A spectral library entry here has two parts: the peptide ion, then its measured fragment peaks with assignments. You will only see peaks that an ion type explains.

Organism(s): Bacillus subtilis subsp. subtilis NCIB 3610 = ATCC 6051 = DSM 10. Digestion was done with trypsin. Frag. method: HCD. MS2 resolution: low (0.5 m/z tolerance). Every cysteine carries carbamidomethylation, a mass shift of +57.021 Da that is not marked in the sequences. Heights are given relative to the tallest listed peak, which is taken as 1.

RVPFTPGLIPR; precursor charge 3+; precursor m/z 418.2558
> 326.89 1.00 y6++
> 652.31 0.94 y6+
> 555.21 0.90 y5+
> 500.25 0.74 b4+
> 601.26 0.34 b5+
> 472.25 0.27 a4+
> 256.18 0.26 b2+
> 556.13 0.25 y5+ M+1
> 272.14 0.25 y2+
> 653.30 0.24 y6+ M+1
> 278.30 0.22 y5++
> 498.25 0.21 y4+
> 385.19 0.21 y3+
> 583.25 0.20 b5-H2O+
> 255.16 0.18 y2-NH3+
> 501.19 0.13 b4+ M+1
> 602.24 0.13 b5+ M+1
> 353.30 0.09 b3+
> 228.17 0.08 a2+
> 301.30 0.08 b5++
> 412.33 0.06 p-H2O+++
> 755.41 0.06 b7+
> 239.13 0.05 b2-NH3+
Confidence in the match: 0.99

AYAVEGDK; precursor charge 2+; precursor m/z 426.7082
> 618.18 1.00 y6+
> 207.06 0.93 a2+
> 235.11 0.32 b2+
> 547.20 0.28 y5+
> 448.13 0.27 y4+
> 319.17 0.26 y3+
> 619.24 0.20 y6+ M+1
> 430.15 0.12 y4-H2O+
> 781.25 0.11 y7+
> 306.13 0.08 b3+
> 262.13 0.07 y2+
> 548.20 0.05 y5+ M+1
> 302.15 0.05 y3-NH3+
> 449.04 0.04 y4+ M+1
> 782.26 0.03 y7+ M+1
Confidence in the match: 0.99

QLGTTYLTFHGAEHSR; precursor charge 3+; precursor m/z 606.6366
> 656.23 1.00 y6+
> 397.28 0.73 y7++
> 788.99 0.61 y14++
> 793.28 0.60 y7+
> 577.99 0.57 y10++
> 659.48 0.46 y11++
> 470.94 0.41 y8++
> 214.16 0.40 a2+
> 600.69 0.39 p-H2O+++
> 521.28 0.38 y9++
> 709.77 0.36 y12++
> 225.15 0.31 b2-NH3+
> 1041.36 0.28 y9+
> 940.32 0.27 y8+
Confidence in the match: 0.99

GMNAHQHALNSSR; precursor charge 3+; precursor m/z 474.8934
> 457.20 1.00 y8++
> 617.90 0.22 y11++
> 560.88 0.17 y10++
> 463.12 0.17 y4+
> 576.13 0.14 y5+
Confidence in the match: 0.95